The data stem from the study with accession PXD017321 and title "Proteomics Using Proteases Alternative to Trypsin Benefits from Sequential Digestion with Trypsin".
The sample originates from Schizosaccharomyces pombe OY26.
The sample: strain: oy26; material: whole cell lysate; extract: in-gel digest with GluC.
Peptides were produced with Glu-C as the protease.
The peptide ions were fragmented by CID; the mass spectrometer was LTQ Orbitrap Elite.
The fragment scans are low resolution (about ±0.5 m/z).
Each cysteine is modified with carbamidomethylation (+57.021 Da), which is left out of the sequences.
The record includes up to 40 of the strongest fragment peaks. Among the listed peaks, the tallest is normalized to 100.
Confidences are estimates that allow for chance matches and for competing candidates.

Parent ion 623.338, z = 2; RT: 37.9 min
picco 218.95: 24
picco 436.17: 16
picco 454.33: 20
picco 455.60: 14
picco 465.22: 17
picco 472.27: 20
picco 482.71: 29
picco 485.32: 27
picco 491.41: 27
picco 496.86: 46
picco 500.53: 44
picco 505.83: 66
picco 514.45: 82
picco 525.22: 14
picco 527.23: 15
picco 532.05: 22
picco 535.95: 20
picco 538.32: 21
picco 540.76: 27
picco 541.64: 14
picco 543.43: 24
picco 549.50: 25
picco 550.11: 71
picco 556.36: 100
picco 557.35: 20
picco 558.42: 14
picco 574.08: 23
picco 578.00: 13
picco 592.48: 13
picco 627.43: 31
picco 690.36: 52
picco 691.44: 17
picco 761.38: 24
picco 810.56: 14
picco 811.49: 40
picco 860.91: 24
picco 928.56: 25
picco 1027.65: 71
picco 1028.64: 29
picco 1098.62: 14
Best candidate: KKVEAPSSTVAE
Chance of being right: 0.99
Alternative assignments: none
Intensity explained: 46%
Bonds covered: 5 of 11
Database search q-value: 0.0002
Species: Schizosaccharomyces pombe
Peak labels:
| m/z | ion |
|---|---|
| 485.32 | b4+ |
| 514.45 | b10++ |
| 538.32 | b5-H2O+ |
| 550.11 | b11++ |
| 556.36 | b5+ |
| 557.35 | b5+ 13C |
| 690.36 | y7+ |
| 691.44 | y7+ 13C |
| 761.38 | y8+ |
| 928.56 | b9+ |
| 1027.65 | b10+ |
| 1028.64 | b10+ 13C |
| 1098.62 | b11+ |